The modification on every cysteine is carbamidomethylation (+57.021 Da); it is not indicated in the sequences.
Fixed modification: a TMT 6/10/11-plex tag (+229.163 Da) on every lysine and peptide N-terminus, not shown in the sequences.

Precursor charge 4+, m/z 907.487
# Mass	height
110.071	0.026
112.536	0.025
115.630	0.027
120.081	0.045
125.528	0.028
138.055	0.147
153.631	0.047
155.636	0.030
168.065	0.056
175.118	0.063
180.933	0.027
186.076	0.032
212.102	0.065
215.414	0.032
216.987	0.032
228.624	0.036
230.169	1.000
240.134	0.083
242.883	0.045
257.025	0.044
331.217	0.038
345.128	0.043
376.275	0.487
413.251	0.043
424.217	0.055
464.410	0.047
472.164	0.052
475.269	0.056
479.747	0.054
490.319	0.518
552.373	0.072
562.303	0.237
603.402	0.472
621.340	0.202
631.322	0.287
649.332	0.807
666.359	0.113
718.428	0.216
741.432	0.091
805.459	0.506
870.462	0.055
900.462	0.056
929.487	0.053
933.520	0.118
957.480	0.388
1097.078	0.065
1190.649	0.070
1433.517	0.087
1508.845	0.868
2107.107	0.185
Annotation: y1 +K = 376.28; y2 +N = 490.32; y3 +L = 603.40; y4 +D = 718.43; y5 +S = 805.46; y6 +Q = 933.52; y9 +GSL = 1190.65; b1 +T = 331.22; b3 +GS = 475.27; b4 +S = 562.30; b5 +S = 649.33; b8 +PPG = 900.46; b9 +G = 957.48; b12 +PPK = 1508.85; b19²⁺ = 1097.08; b5-H2O = 631.32; a5 = 621.34; a9 = 929.49; int. PGG = 212.10; int. PPK = 552.37; tag ion = 230.17
Best candidate: TGSSSPPGGPPKPGSQLDSMLGSLQSDLNK
Confidence: 99%
Other candidates: nothing close
Elemental formula: C147[13C]12H263N38[15N]3O52S; Calculated mass: 3625.9230 Da; Intensity explained: 80%; Backbone bonds with an ion: 15 of 29; Measured neutral mass: 3625.919 Da; Stretches of unproven order: G2-S3, P6-G8, P10-K12, P13-S19, M20-L21, G22-L24

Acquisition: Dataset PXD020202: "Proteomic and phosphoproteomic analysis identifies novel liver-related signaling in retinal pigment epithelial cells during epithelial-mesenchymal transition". organism=Homo sapiens. The study examines early signaling and protein abundance changes during epithelial-mesenchymal transition of human induced pluripotent stem cell-derived retinal pigment epithelium monolayers. EMT was induced by enzymatic dissociation or by co-treatment with TGF-beta and TNF-alpha, and the proteome and phosphoproteome were measured at 1 hour and 12 hours. Ten samples were multiplexed with TMT 10-plex. Experimental condition: strain: hiPSC-derived retinal pigment epithelium (from IMR-90 fibroblast iPSCs); material: cells. Proteins were digested with trypsin. Acquisition was done on Q Exactive. These are deconvoluted peaks, so an ion of higher charge, the precursor included, can appear at its 1+ m/z.